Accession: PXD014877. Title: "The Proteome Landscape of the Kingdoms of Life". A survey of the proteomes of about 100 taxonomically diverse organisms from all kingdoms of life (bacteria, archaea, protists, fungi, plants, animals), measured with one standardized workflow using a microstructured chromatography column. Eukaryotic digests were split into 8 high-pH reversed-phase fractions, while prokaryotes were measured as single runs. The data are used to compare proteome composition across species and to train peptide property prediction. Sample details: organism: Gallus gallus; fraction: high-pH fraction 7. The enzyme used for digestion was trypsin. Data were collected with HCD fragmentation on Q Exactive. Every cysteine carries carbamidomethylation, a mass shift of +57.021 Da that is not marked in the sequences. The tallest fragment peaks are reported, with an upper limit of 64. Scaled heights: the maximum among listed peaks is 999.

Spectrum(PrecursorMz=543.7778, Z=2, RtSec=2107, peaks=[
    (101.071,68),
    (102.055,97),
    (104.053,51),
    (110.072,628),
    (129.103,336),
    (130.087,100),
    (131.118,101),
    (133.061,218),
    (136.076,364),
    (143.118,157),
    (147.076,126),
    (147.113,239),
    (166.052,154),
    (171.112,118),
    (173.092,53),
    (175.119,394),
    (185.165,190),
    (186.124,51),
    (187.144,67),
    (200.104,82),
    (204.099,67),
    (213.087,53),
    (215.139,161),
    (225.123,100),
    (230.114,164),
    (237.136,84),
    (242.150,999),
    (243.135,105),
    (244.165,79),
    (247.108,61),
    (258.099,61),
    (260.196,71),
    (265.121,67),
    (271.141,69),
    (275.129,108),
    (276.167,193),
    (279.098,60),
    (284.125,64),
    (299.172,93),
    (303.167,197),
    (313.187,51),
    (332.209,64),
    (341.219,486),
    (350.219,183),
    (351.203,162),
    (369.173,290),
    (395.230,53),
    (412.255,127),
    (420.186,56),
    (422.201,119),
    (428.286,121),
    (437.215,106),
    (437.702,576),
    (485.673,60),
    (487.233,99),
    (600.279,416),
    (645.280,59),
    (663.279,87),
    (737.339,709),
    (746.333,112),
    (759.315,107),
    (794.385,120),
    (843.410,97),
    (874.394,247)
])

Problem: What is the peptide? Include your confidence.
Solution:
1. IVHHYFDR (99%)

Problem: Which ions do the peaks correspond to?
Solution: 110.07 -> imm(H), 136.08 -> imm(Y), 175.12 -> y_1, 185.17 -> a_2, 332.21 -> b_3-H2O, 350.22 -> b_3, 369.17 -> y_5(2+), 420.19 -> y_3-NH3, 437.22 -> y_3, 437.70 -> y_6(2+), 487.23 -> y_7(2+), 600.28 -> y_4, 737.34 -> y_5, 874.39 -> y_6